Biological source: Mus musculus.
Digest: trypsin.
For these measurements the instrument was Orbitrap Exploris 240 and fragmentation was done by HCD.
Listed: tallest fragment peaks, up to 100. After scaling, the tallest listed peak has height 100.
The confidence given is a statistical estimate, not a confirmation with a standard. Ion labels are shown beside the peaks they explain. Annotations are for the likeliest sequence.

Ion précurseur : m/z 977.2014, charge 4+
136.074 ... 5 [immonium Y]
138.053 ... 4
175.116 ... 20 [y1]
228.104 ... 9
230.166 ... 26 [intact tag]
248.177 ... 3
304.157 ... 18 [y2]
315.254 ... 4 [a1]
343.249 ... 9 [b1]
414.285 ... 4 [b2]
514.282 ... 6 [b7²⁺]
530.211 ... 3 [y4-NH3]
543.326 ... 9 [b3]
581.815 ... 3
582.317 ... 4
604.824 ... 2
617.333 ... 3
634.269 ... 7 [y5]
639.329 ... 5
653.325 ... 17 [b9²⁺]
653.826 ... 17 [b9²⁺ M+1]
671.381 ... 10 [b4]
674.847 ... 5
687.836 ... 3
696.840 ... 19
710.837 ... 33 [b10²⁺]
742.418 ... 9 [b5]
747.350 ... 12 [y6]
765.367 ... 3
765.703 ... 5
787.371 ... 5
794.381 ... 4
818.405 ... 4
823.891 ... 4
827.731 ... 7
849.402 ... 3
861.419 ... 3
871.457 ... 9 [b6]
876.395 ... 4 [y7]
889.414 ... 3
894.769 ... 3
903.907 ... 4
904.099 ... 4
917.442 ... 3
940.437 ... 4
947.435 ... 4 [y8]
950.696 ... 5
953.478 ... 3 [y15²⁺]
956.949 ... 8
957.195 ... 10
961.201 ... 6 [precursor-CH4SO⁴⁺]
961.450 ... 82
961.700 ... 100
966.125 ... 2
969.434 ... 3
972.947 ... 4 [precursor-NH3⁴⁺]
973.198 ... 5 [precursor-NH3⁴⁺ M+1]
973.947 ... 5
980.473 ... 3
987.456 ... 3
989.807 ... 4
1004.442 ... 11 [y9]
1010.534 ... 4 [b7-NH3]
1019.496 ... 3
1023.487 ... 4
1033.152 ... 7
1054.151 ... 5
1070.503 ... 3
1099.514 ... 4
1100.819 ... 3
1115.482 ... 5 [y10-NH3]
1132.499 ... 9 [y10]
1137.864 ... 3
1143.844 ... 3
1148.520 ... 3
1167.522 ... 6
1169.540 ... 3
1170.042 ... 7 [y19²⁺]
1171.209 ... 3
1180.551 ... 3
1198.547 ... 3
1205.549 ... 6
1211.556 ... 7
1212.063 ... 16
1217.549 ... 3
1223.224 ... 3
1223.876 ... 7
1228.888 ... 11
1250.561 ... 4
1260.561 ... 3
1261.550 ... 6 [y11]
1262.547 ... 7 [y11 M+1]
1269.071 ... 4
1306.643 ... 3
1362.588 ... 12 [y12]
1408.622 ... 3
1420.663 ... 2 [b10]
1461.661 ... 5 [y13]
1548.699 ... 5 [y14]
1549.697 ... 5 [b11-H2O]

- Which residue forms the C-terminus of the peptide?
  Arginine, i.e. R.

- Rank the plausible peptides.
  [TMT6plex]-LAEQAERYDDM[Oxidation]AAC[Carbamidomethyl]MK[TMT6plex]SVTEQGAELSNEER
ID confidence: 85%
Competing matches: [TMT6plex]-LAEQAERYDDMAAC[Carbamidomethyl]M[Oxidation]K[TMT6plex]SVTEQGAELSNEER (15%)

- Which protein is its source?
  14-3-3 protein zeta/delta (Ywhaz, P63101), residues 12 to 41 (other genes whose proteins hold it: 1).

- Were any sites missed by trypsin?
  No cut occurred after R7 and K16, so the count is 2.

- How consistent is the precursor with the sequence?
  Calculation gives m/z 977.2144, hence an error of -13.3 ppm.

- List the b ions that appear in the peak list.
  b1, b2, b3, b4, b5, b6, b7, b9 and b10.